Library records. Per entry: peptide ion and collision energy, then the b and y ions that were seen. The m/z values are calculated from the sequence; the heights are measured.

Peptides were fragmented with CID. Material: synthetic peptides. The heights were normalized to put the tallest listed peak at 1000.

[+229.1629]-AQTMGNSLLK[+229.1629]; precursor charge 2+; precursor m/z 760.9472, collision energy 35
Mz 301.21 Int 375 [b1]
Mz 376.28 Int 1000 [y1]
Mz 402.26 Int 42 [y5++]
Mz 429.27 Int 542 [b2]
Mz 430.77 Int 292 [y6++]
Mz 489.36 Int 625 [y2]
Mz 530.31 Int 542 [b3]
Mz 546.82 Int 125 [y8++]
Mz 602.44 Int 333 [y3]
Mz 661.35 Int 458 [b4]
Mz 689.48 Int 458 [y4]
Mz 718.38 Int 250 [b5]
Mz 803.52 Int 208 [y5]
Mz 832.42 Int 417 [b6]
Mz 860.54 Int 1000 [y6]
Mz 919.45 Int 375 [b7]
Mz 991.58 Int 667 [y7]
Mz 1032.53 Int 583 [b8]
Mz 1092.63 Int 750 [y8]
Mz 1145.62 Int 792 [b9]
Mz 1220.69 Int 375 [y9]

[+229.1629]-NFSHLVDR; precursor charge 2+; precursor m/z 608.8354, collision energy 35
Mz 175.12 Int 150 [y1]
Mz 290.15 Int 120 [y2]
Mz 344.21 Int 270 [b1]
Mz 358.19 Int 450 [b4++]
Mz 389.21 Int 60 [y3]
Mz 414.73 Int 370 [b5++]
Mz 464.27 Int 130 [b6++]
Mz 491.28 Int 140 [b2]
Mz 502.30 Int 90 [y4]
Mz 521.78 Int 210 [b7++]
Mz 578.31 Int 390 [b3]
Mz 639.36 Int 100 [y5]
Mz 715.37 Int 340 [b4]
Mz 726.39 Int 180 [y6]
Mz 828.46 Int 240 [b5]
Mz 873.46 Int 200 [y7]
Mz 927.52 Int 150 [b6]
Mz 1042.55 Int 1000 [b7]

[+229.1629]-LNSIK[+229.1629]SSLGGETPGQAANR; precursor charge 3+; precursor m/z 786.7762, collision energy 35
Mz 343.25 Int 90 [b1]
Mz 357.19 Int 10 [y7++]
Mz 360.20 Int 30 [y3]
Mz 407.71 Int 10 [y8++]
Mz 431.24 Int 50 [y4]
Mz 457.30 Int 60 [b2]
Mz 507.84 Int 180 [b5++]
Mz 529.25 Int 20 [y11++]
Mz 544.33 Int 70 [b3]
Mz 551.36 Int 150 [b6++]
Mz 559.29 Int 30 [y5]
Mz 585.80 Int 100 [y12++]
Mz 594.87 Int 500 [b7++]
Mz 616.32 Int 70 [y6]
Mz 629.31 Int 50 [y13++]
Mz 651.41 Int 480 [b8++]
Mz 657.41 Int 90 [b4]
Mz 672.83 Int 20 [y14++]
Mz 679.92 Int 220 [b9++]
Mz 708.43 Int 120 [b10++]
Mz 713.37 Int 470 [y7]
Mz 772.96 Int 600 [b11++]
Mz 814.42 Int 410 [y8]
Mz 823.48 Int 380 [b12++]
Mz 851.46 Int 160 [y15++]
Mz 872.01 Int 40 [b13++]
Mz 900.52 Int 80 [b14++]
Mz 908.00 Int 50 [y16++]
Mz 943.46 Int 100 [y9]
Mz 951.52 Int 90 [y17++]
Mz 964.55 Int 190 [b15++]
Mz 1000.48 Int 370 [y10]
Mz 1008.54 Int 430 [y18++]
Mz 1014.67 Int 40 [b5]
Mz 1035.58 Int 50 [b17++]
Mz 1057.50 Int 390 [y11]
Mz 1092.60 Int 260 [b18++]
Mz 1101.70 Int 1000 [b6]
Mz 1170.59 Int 110 [y12]
Mz 1188.74 Int 10 [b7]
Mz 1257.62 Int 70 [y13]
Mz 1301.82 Int 20 [b8]
Mz 1344.65 Int 100 [y14]
Mz 1415.86 Int 20 [b10]
Mz 1544.90 Int 30 [b11]
Mz 1645.95 Int 20 [b12]

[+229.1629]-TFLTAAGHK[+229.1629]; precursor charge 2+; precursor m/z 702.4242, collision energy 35
Mz 321.20 Int 10 [y4++]
Mz 331.22 Int 300 [b1]
Mz 356.72 Int 10 [y5++]
Mz 376.28 Int 910 [y1]
Mz 407.24 Int 40 [y6++]
Mz 463.78 Int 30 [y7++]
Mz 478.29 Int 580 [b2]
Mz 513.33 Int 450 [y2]
Mz 514.79 Int 160 [b8++]
Mz 537.32 Int 60 [y8++]
Mz 570.36 Int 1000 [y3]
Mz 591.37 Int 710 [b3]
Mz 641.39 Int 770 [y4]
Mz 692.42 Int 390 [b4]
Mz 712.43 Int 420 [y5]
Mz 763.46 Int 540 [b5]
Mz 813.48 Int 900 [y6]
Mz 834.49 Int 570 [b6]
Mz 891.51 Int 380 [b7]
Mz 926.56 Int 400 [y7]
Mz 1028.57 Int 360 [b8]
Mz 1073.63 Int 360 [y8]

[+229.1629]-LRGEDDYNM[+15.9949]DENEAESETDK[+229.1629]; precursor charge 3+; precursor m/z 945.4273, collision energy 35
Mz 343.25 Int 30 [b1]
Mz 376.28 Int 130 [y1]
Mz 400.73 Int 110 [b5++]
Mz 458.24 Int 130 [b6++]
Mz 491.30 Int 20 [y2]
Mz 499.36 Int 10 [b2]
Mz 504.76 Int 20 [y7++]
Mz 539.77 Int 40 [b7++]
Mz 556.38 Int 20 [b3]
Mz 569.28 Int 20 [y8++]
Mz 592.35 Int 90 [y3]
Mz 596.79 Int 40 [b8++]
Mz 626.30 Int 10 [y9++]
Mz 670.31 Int 30 [b9++]
Mz 685.42 Int 30 [b4]
Mz 690.82 Int 10 [y10++]
Mz 721.39 Int 50 [y4]
Mz 727.82 Int 200 [b10++]
Mz 748.33 Int 10 [y11++]
Mz 792.35 Int 60 [b11++]
Mz 800.45 Int 60 [b5]
Mz 808.42 Int 230 [y5]
Mz 821.85 Int 10 [y12++]
Mz 849.37 Int 90 [b12++]
Mz 878.87 Int 60 [y13++]
Mz 913.89 Int 1000 [b13++]
Mz 915.47 Int 180 [b6]
Mz 937.47 Int 110 [y6]
Mz 960.40 Int 30 [y14++]
Mz 1008.50 Int 130 [y7]
Mz 1013.93 Int 70 [b15++]
Mz 1017.92 Int 40 [y15++]
Mz 1057.44 Int 30 [b16++]
Mz 1078.54 Int 20 [b7]
Mz 1121.97 Int 90 [b17++]
Mz 1137.55 Int 30 [y8]
Mz 1139.95 Int 10 [y17++]
Mz 1168.46 Int 10 [y18++]
Mz 1172.49 Int 20 [b18++]
Mz 1192.58 Int 10 [b8]
Mz 1230.00 Int 60 [b19++]
Mz 1251.59 Int 40 [y9]
Mz 1339.61 Int 40 [b9]
Mz 1380.63 Int 100 [y10]
Mz 1454.64 Int 20 [b10]
Mz 1495.66 Int 20 [y11]
Mz 1642.70 Int 10 [y12]

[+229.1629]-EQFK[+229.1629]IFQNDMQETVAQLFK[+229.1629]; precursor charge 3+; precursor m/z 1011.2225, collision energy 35
Mz 359.21 Int 60 [b1]
Mz 376.28 Int 320 [y1]
Mz 467.80 Int 10 [y6++]
Mz 487.27 Int 30 [b2]
Mz 496.30 Int 120 [b4++]
Mz 523.34 Int 490 [y2]
Mz 552.84 Int 110 [b5++]
Mz 582.84 Int 10 [y8++]
Mz 626.38 Int 170 [b6++]
Mz 634.34 Int 60 [b3]
Mz 636.43 Int 380 [y3]
Mz 646.87 Int 30 [y9++]
Mz 690.41 Int 220 [b7++]
Mz 712.39 Int 10 [y10++]
Mz 747.43 Int 250 [b8++]
Mz 764.49 Int 400 [y4]
Mz 769.91 Int 20 [y11++]
Mz 804.94 Int 1000 [b9++]
Mz 826.93 Int 10 [y12++]
Mz 835.52 Int 950 [y5]
Mz 870.46 Int 330 [b10++]
Mz 934.59 Int 850 [y6]
Mz 964.49 Int 30 [y14++]
Mz 991.60 Int 100 [b4]
Mz 999.01 Int 330 [b12++]
Mz 1035.64 Int 420 [y7]
Mz 1049.54 Int 680 [b13++]
Mz 1099.07 Int 630 [b14++]
Mz 1104.68 Int 130 [b5]
Mz 1134.59 Int 740 [b15++]
Mz 1164.68 Int 240 [y8]
Mz 1198.62 Int 900 [b16++]
Mz 1199.66 Int 200 [y16++]
Mz 1251.75 Int 90 [b6]
Mz 1255.16 Int 290 [b17++]
Mz 1273.20 Int 40 [y17++]
Mz 1292.74 Int 110 [y9]
Mz 1328.70 Int 180 [b18++]
Mz 1337.23 Int 50 [y18++]
Mz 1379.81 Int 90 [b7]
Mz 1423.78 Int 340 [y10]
Mz 1493.85 Int 30 [b8]
Mz 1538.81 Int 40 [y11]
Mz 1608.88 Int 40 [b9]
Mz 1652.85 Int 40 [y12]
Mz 1739.92 Int 30 [b10]
Mz 1780.91 Int 30 [y13]
Mz 1867.98 Int 30 [b11]
Mz 1927.98 Int 30 [y14]

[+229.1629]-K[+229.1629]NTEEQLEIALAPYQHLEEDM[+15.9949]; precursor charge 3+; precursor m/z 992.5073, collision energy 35
Mz 466.28 Int 20 [b4++]
Mz 530.81 Int 40 [b5++]
Mz 539.17 Int 20 [y4]
Mz 587.43 Int 10 [b1]
Mz 589.25 Int 10 [y9++]
Mz 594.83 Int 150 [b6++]
Mz 624.76 Int 20 [y10++]
Mz 651.38 Int 120 [b7++]
Mz 652.25 Int 100 [y5]
Mz 701.47 Int 50 [b2]
Mz 715.90 Int 860 [b8++]
Mz 716.82 Int 120 [y12++]
Mz 772.44 Int 750 [b9++]
Mz 773.37 Int 120 [y13++]
Mz 789.31 Int 50 [y6]
Mz 807.96 Int 1000 [b10++]
Mz 864.50 Int 1000 [b11++]
Mz 894.43 Int 10 [y15++]
Mz 900.02 Int 1000 [b12++]
Mz 917.37 Int 10 [y7]
Mz 931.56 Int 40 [b4]
Mz 1060.60 Int 20 [b5]
Mz 1080.43 Int 20 [y8]
Mz 1094.11 Int 30 [b15++]
Mz 1162.64 Int 40 [b16++]
Mz 1177.48 Int 610 [y9]
Mz 1188.66 Int 20 [b6]
Mz 1219.18 Int 40 [b17++]
Mz 1248.52 Int 260 [y10]
Mz 1283.70 Int 90 [b18++]
Mz 1301.75 Int 20 [b7]
Mz 1348.22 Int 60 [b19++]
Mz 1361.60 Int 90 [y11]
Mz 1405.73 Int 40 [b20++]
Mz 1430.79 Int 20 [b8]
Mz 1432.64 Int 80 [y12]
Mz 1543.87 Int 20 [b9]
Mz 1545.73 Int 30 [y13]
Mz 1674.77 Int 10 [y14]
Mz 1799.03 Int 20 [b12]

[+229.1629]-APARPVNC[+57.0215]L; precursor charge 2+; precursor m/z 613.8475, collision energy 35
Mz 292.13 Int 48 [y2]
Mz 301.21 Int 436 [b1]
Mz 313.20 Int 32 [b4++]
Mz 361.73 Int 16 [b5++]
Mz 398.26 Int 16 [b2]
Mz 406.18 Int 32 [y3]
Mz 411.26 Int 32 [b6++]
Mz 468.28 Int 129 [b7++]
Mz 469.30 Int 81 [b3]
Mz 548.30 Int 194 [b8++]
Mz 602.30 Int 145 [y5]
Mz 625.40 Int 65 [b4]
Mz 758.40 Int 16 [y6]
Mz 821.52 Int 32 [b6]
Mz 829.43 Int 16 [y7]
Mz 926.49 Int 1000 [y8]
Mz 935.56 Int 32 [b7]

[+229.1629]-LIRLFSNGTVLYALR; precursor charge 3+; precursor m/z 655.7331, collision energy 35
Mz 288.20 Int 20 [y2]
Mz 306.72 Int 90 [b3++]
Mz 343.25 Int 120 [b1]
Mz 359.24 Int 50 [y3]
Mz 363.27 Int 20 [b4++]
Mz 436.80 Int 40 [b5++]
Mz 456.34 Int 110 [b2]
Mz 480.32 Int 50 [b6++]
Mz 522.30 Int 260 [y4]
Mz 537.34 Int 150 [b7++]
Mz 565.85 Int 110 [b8++]
Mz 612.44 Int 80 [b3]
Mz 616.37 Int 240 [b9++]
Mz 620.84 Int 50 [y11++]
Mz 635.39 Int 430 [y5]
Mz 665.91 Int 510 [b10++]
Mz 722.45 Int 580 [b11++]
Mz 725.52 Int 20 [b4]
Mz 734.46 Int 200 [y6]
Mz 755.43 Int 130 [y13++]
Mz 803.98 Int 430 [b12++]
Mz 811.97 Int 80 [y14++]
Mz 835.50 Int 80 [y7]
Mz 839.50 Int 1000 [b13++]
Mz 872.59 Int 10 [b5]
Mz 892.53 Int 140 [y8]
Mz 896.04 Int 140 [b14++]
Mz 959.62 Int 10 [b6]
Mz 1006.57 Int 80 [y9]
Mz 1093.60 Int 60 [y10]
Mz 1231.74 Int 20 [b9]
Mz 1240.67 Int 30 [y11]
Mz 1330.80 Int 40 [b10]
Mz 1353.75 Int 30 [y12]
Mz 1443.89 Int 30 [b11]

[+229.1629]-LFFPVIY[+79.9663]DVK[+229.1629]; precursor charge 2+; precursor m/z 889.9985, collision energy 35
Mz 343.25 Int 240 [b1]
Mz 376.28 Int 340 [y1]
Mz 473.75 Int 20 [y5++]
Mz 475.34 Int 500 [y2]
Mz 490.32 Int 530 [b2]
Mz 523.28 Int 20 [y6++]
Mz 571.81 Int 50 [y7++]
Mz 590.37 Int 50 [y3]
Mz 637.39 Int 700 [b3]
Mz 645.34 Int 30 [y8++]
Mz 718.88 Int 20 [y9++]
Mz 734.44 Int 60 [b4]
Mz 833.51 Int 370 [b5]
Mz 946.60 Int 280 [b6]
Mz 1045.55 Int 130 [y6]
Mz 1142.61 Int 1000 [y7]
Mz 1189.63 Int 30 [b7]
Mz 1289.67 Int 320 [y8]
Mz 1304.65 Int 400 [b8]
Mz 1403.72 Int 150 [b9]
Mz 1436.74 Int 190 [y9]

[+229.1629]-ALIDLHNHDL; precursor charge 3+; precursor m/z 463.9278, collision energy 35
Mz 247.13 Int 50 [y2]
Mz 301.21 Int 10 [b1]
Mz 318.15 Int 180 [y5++]
Mz 374.69 Int 1000 [y6++]
Mz 384.19 Int 30 [y3]
Mz 414.29 Int 150 [b2]
Mz 432.20 Int 40 [y7++]
Mz 446.78 Int 80 [b6++]
Mz 498.23 Int 80 [y4]
Mz 503.80 Int 40 [b7++]
Mz 527.38 Int 40 [b3]
Mz 572.33 Int 100 [b8++]
Mz 629.84 Int 220 [b9++]
Mz 635.29 Int 80 [y5]
Mz 642.40 Int 740 [b4]
Mz 748.37 Int 10 [y6]
Mz 755.49 Int 70 [b5]

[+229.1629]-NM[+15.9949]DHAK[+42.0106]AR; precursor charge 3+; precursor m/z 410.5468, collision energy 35
Mz 175.12 Int 100 [y1]
Mz 208.63 Int 30 [y3++]
Mz 244.15 Int 50 [y4++]
Mz 246.16 Int 90 [y2]
Mz 312.68 Int 700 [y5++]
Mz 344.21 Int 50 [b1]
Mz 370.20 Int 80 [y6++]
Mz 372.17 Int 790 [b4++]
Mz 416.26 Int 380 [y3]
Mz 443.71 Int 50 [y7++]
Mz 487.30 Int 1000 [y4]
Mz 491.25 Int 60 [b2]
Mz 492.74 Int 190 [b6++]
Mz 528.26 Int 170 [b7++]
Mz 606.28 Int 210 [b3]
Mz 624.36 Int 60 [y5]